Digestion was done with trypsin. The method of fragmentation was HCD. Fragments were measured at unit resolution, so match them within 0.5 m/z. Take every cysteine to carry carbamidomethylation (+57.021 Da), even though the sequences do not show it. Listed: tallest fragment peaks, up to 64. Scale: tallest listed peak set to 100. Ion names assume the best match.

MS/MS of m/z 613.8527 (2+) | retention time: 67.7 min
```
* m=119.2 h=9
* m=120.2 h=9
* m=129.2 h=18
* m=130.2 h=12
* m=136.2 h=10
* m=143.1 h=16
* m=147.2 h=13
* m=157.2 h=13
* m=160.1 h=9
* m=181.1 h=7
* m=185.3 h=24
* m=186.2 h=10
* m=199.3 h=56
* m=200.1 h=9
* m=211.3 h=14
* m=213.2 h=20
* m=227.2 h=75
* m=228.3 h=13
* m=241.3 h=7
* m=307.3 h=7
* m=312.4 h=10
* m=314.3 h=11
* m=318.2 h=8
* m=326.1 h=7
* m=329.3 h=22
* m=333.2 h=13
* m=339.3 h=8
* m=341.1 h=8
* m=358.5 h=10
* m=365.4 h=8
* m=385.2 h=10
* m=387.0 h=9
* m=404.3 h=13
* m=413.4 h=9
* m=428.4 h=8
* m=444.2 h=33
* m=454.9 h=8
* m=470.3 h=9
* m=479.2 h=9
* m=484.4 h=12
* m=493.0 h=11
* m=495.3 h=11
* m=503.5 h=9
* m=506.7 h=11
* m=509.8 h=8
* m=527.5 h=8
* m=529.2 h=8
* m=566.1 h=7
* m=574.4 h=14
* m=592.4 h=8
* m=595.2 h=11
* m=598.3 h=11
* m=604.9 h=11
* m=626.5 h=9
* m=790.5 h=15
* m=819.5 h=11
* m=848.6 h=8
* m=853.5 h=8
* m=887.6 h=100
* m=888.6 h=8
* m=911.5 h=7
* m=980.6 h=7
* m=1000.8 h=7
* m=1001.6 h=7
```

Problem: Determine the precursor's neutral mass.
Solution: Subtract 1.00728 from the m/z and multiply the result by 2: 1225.691 Da.

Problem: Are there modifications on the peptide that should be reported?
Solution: Negative.

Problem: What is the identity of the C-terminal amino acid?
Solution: Lysine (K)

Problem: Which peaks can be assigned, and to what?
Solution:
129.2  y1-H2O
147.2  y1
199.3  a2
227.2  b2
312.4  a3
333.2  y3
404.3  y4
444.2  y9++
574.4  y6
604.9  precursor-H2O++
790.5  y8
887.6  y9
888.6  y9 isotope

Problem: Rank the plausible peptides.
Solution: LLLPTDAVAADK
ID confidence: almost certain

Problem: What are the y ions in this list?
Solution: y1, y3, y4, y6, y8 and y9.